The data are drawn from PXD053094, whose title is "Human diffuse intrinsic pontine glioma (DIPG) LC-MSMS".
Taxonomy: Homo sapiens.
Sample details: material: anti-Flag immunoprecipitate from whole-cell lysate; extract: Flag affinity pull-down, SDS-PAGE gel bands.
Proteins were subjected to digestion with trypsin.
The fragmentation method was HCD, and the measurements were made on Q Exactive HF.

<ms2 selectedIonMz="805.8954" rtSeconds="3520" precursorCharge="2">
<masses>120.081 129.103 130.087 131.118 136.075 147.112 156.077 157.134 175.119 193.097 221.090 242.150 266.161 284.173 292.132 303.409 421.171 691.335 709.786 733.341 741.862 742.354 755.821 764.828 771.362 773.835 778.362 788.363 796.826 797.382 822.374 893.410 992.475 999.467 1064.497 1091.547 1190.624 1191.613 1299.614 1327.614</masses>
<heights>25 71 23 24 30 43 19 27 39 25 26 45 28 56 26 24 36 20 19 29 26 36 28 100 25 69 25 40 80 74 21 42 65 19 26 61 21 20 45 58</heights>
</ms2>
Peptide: GYAEVVVASENSVHK, carrying a sodium ion in place of a proton (+21.982 Da) at an undetermined site
How sure: 0.90
Other contenders: n/a
Neutral mass: 1609.776 Da
Marked peaks:
y1-H2O	129.103
y1-NH3	130.087
imm Y	136.075
y1	147.112
a2	193.097
b2	221.090
y2-H2O	266.161
y2	284.173
b3	292.132
b4	421.171
prec-NH3^2	797.382
y7	822.374
y8	893.410
y9	992.475
y10	1091.547
y11	1190.624
a13	1299.614
b13	1327.614